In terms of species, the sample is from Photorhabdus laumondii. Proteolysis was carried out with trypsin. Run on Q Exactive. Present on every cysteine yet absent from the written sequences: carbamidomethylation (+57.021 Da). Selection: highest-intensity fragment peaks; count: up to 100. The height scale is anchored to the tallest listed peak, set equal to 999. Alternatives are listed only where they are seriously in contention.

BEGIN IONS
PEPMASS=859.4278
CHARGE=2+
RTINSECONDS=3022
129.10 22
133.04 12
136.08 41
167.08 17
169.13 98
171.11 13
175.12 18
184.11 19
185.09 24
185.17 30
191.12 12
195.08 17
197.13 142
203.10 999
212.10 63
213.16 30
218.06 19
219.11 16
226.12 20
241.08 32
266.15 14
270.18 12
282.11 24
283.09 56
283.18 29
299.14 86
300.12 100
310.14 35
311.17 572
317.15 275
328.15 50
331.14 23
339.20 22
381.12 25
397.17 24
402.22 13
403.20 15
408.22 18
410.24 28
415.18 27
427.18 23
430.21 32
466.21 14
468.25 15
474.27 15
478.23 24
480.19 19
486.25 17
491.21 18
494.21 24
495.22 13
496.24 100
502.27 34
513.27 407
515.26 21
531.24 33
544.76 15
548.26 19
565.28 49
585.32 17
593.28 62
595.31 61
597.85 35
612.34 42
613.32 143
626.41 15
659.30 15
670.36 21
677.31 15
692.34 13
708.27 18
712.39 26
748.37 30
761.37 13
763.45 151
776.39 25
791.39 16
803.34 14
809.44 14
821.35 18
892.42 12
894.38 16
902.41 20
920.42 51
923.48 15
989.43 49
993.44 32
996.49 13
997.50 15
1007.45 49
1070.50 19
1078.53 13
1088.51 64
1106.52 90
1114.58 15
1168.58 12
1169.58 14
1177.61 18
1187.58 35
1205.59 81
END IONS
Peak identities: 203.10 = y2; 317.15 = y3; 513.27 = y5; 612.34 = y6; 213.16 = b2; 270.18 = b3; 430.21 = b4; 593.28 = b5; 920.42 = b8; 1007.45 = b9; 1106.52 = b10; 1205.59 = b11; 185.09 = y2-H2O; 299.14 = y3-H2O; 300.12 = y3-NH3; 496.24 = y5-NH3; 595.31 = y6-NH3; 902.41 = b8-H2O; 989.43 = b9-H2O; 1088.51 = b10-H2O; 1187.58 = b11-H2O; 185.17 = a2; 402.22 = a4; 565.28 = a5; 892.42 = a8; 1078.53 = a10; 1177.61 = a11; 169.13 = internal VP-CO; 171.11 = internal LG; 184.11 = internal NP-CO; 197.13 = internal VP; 212.10 = internal NP; 218.06 = internal GC; 310.14 = internal PTE-H2O; 311.17 = internal PVN; 328.15 = internal PTE; 331.14 = internal LGC; 381.12 = internal GCY; 408.22 = internal PVNP; 410.24 = internal VPVN; 415.18 = internal PTES; 491.21 = internal YPTE; 494.21 = internal LGCY; 613.32 = internal PTESVV; 133.04 = immonium C(cam); 136.08 = immonium Y; 495.22 = internal LGCY M+1
Plausible peptides: {"VLGCYPTESVVPVNPS": "confident"}
Modifications: only the fixed ones
Elemental formula: C76H120N18O25S
Matched intensity: 78%
Bonds covered: 10 of 15
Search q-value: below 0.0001
Protein match: Bifunctional chorismate mutase/prephenate dehydratase (pheA, A0A6L9JQ60)
Protein positions: 370-385
Observed mass: 1716.841 Da
Order not fixed by the main ion series: V1-L2, P6-E8, P12-V13, P15-S16